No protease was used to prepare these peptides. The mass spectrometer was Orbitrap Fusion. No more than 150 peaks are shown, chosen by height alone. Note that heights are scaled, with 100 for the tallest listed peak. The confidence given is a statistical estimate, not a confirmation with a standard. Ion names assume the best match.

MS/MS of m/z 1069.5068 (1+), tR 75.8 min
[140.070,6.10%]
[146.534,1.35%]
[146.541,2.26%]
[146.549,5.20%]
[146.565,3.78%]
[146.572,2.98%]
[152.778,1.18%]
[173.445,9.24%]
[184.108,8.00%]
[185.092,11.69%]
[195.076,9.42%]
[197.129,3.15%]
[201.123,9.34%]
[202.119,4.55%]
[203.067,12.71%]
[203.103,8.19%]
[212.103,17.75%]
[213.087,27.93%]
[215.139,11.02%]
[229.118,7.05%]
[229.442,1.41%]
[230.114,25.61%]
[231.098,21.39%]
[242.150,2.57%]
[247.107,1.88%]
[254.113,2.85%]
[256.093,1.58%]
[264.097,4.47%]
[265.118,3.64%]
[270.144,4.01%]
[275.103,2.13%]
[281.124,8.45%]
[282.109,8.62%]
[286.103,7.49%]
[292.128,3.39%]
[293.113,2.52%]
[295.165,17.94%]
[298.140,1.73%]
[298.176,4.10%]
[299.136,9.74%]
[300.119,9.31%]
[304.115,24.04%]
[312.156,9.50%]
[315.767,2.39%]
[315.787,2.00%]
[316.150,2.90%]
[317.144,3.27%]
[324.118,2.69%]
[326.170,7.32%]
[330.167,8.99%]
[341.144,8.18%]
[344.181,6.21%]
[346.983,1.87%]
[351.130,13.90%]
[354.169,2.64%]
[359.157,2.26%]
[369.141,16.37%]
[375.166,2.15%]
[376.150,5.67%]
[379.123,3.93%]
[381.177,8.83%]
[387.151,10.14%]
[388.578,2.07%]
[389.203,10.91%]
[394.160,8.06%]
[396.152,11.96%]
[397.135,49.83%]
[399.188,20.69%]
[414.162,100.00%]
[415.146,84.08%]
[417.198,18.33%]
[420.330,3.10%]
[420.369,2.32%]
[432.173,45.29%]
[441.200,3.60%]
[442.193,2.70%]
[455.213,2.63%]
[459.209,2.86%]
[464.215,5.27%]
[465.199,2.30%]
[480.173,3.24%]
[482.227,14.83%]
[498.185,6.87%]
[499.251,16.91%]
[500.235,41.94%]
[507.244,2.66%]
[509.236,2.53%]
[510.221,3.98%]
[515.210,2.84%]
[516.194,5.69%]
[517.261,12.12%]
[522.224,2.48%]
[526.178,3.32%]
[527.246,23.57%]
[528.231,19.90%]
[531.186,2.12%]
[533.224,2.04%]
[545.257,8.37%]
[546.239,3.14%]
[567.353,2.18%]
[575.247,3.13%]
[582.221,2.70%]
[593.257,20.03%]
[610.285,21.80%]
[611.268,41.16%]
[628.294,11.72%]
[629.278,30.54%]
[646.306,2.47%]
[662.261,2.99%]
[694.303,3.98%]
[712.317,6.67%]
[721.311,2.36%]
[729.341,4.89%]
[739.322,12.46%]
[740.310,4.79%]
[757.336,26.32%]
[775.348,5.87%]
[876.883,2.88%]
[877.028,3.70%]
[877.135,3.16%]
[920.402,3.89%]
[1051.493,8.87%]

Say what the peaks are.
a2 202.119; b2 230.114; int TSD-18 286.103; y2 295.165; int SDI-18 298.140; int TSD 304.115; int DIT-18 312.156; int SDI 316.150; b3 317.144; int ITE-18 326.170; int DIT 330.167; int ITE 344.181; int TEY-18 376.150; int TEY 394.160; b4-18 414.162; b4-17 415.146; int TSDI 417.198; b4 432.173; int DITE 459.209; y4-18 507.244; a5 517.261; b5-18 527.246; b5-17 528.231; b5 545.257; b6-18 628.294; b6-17 629.278; b6 646.306; b7-18 757.336; b7 775.348; b8-18 920.402; prec-18 1051.493

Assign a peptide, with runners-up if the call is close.
QTSDITEYL
Confidence: 0.99

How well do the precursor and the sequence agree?
Theory gives m/z 1069.5048; the error is then +1.9 ppm.

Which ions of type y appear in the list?
y2.